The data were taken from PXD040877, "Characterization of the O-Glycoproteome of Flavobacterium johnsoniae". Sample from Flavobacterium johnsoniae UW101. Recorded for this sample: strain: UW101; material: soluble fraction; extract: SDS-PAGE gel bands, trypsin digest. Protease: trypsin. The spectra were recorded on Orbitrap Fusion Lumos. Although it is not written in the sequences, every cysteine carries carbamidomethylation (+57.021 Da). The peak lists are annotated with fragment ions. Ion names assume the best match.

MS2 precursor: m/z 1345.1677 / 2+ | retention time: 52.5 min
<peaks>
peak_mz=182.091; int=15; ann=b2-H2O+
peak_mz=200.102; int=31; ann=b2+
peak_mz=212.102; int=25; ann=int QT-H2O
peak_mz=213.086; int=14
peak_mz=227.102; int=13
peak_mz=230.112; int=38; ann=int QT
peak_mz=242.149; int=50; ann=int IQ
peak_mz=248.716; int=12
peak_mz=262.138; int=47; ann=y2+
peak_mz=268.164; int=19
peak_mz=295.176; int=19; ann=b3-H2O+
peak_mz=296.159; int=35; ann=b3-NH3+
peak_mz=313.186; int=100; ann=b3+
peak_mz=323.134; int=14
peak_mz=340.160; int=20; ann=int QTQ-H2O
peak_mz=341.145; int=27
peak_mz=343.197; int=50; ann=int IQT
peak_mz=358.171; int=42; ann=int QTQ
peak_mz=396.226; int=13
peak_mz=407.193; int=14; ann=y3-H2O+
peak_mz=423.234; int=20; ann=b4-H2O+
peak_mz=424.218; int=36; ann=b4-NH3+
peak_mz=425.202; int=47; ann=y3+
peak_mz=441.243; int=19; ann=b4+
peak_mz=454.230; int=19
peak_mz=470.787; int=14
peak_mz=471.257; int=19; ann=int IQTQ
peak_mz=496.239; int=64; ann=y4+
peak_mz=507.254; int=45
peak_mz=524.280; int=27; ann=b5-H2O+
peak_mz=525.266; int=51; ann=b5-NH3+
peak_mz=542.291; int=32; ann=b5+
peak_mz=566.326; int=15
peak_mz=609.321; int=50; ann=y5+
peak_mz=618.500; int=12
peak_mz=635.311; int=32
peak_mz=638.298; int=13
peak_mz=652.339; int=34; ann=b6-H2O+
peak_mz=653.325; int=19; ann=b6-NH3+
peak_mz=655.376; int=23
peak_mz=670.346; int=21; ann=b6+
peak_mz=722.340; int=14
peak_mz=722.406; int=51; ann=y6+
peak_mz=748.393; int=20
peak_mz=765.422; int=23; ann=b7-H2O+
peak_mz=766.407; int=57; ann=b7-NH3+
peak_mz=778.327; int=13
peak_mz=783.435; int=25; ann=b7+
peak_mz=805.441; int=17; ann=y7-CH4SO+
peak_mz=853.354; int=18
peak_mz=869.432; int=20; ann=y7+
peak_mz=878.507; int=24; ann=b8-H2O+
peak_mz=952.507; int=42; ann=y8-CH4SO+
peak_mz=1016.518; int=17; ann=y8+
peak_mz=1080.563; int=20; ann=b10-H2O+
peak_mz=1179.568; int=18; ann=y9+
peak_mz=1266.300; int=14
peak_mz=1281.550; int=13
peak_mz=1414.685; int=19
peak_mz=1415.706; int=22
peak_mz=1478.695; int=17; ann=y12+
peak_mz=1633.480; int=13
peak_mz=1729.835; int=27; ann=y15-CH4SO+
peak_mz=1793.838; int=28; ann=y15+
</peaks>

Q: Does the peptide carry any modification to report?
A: Yes, this peptide has oxidation on M17.

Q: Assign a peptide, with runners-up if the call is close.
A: QAIQTQLISDIANNYFM[Oxidation]LLAYDK [99%]

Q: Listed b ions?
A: b2, b3, b4, b5, b6 and b7.

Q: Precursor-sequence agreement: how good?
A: The deviation from the calculated m/z of 1345.1807 is -9.7 ppm.